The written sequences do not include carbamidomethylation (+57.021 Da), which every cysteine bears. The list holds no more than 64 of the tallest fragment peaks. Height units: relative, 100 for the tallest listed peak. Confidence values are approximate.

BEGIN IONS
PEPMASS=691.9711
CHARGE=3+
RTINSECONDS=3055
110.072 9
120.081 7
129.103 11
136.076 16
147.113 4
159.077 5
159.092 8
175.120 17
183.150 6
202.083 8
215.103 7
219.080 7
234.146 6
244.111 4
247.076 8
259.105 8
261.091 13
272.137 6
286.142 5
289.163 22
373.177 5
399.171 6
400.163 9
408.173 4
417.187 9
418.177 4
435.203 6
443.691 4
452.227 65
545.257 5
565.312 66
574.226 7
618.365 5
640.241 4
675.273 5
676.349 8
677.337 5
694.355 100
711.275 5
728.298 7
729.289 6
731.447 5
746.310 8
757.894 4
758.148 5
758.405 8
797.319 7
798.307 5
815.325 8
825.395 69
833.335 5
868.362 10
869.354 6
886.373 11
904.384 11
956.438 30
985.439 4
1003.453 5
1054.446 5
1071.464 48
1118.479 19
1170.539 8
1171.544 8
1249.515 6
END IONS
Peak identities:
y1 +R	175.120
y2 +N	289.163
y3 +Y	452.227
y4 +L	565.312
y5 +E	694.355
y6 +M	825.395
y7 +M	956.438
y8 +D	1071.464
y9 +V	1170.539
b2 +SN	202.083
b3 +G	259.105
b5 +WE	574.226
b6 +T	675.273
b7 +A	746.310
b9 +SA	904.384
b10 +V	1003.453
b11 +D	1118.479
b12 +M	1249.515
y2-NH3	272.137
y3-NH3	435.203
y5-H2O	676.349
y8-NH3	1054.446
b7-H2O	728.298
b7-NH3	729.289
b9-H2O	886.373
b10-H2O	985.439
internal AS	159.077
internal VD	215.103
internal DM-CO	219.080
internal GW	244.111
internal DM	247.076
internal ME	261.091
internal AVD	286.142
immonium Y	136.076
immonium W	159.092
y9 M+1	1171.544
Best candidate: SNGWETASAVDMMELYNR
Probability: 0.99
Chemical formula: C87H132N24O31S2
Mass error: -0.8 ppm
Intensity explained: 79%
Protein's organism: Homo sapiens
Neutral mass: 2072.891 Da

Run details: Species: Homo sapiens. How were the ions fragmented? By HCD.